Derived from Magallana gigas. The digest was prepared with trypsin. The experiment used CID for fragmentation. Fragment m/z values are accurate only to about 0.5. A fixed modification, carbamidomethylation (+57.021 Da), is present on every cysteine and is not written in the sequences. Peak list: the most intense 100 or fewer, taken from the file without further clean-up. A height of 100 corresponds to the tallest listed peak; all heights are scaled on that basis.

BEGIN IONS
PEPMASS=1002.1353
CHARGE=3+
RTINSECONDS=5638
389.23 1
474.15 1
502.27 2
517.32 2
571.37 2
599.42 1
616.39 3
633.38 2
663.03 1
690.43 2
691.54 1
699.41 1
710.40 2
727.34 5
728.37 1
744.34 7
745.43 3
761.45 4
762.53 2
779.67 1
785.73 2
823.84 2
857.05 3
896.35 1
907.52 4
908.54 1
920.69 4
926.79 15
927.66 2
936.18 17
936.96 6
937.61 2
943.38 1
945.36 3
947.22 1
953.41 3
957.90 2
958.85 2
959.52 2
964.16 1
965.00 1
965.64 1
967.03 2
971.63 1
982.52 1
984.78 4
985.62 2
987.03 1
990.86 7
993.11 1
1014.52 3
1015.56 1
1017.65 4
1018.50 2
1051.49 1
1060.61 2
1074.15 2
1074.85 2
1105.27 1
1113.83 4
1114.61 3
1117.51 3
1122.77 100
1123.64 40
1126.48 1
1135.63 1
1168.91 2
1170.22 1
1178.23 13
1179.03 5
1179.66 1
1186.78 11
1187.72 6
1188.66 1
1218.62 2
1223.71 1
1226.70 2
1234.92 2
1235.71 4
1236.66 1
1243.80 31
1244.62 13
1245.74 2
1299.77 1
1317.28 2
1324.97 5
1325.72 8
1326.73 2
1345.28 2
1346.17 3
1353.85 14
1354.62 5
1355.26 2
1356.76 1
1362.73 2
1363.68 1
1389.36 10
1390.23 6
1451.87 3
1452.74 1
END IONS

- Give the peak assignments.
  502.27 → b5-NH3
727.34 → y12++
744.34 → b7-NH3
745.43 → b7-NH3 iso1
761.45 → b7
762.53 → b7 iso1
857.05 → y15++
907.52 → y16++
926.79 → y25+++ or y17-H2O++
936.18 → y17++
945.36 → y8
953.41 → b9-H2O
1017.65 → y18++
1060.61 → y9
1074.15 → y19++
1117.51 → b10-NH3
1122.77 → y20++
1186.78 → y21++
1243.80 → y22++
1353.85 → y24++
1389.36 → y25++

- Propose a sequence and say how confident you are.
  LNAGYNQPLYGTTSAETYDHSNAFLEK, probability 99%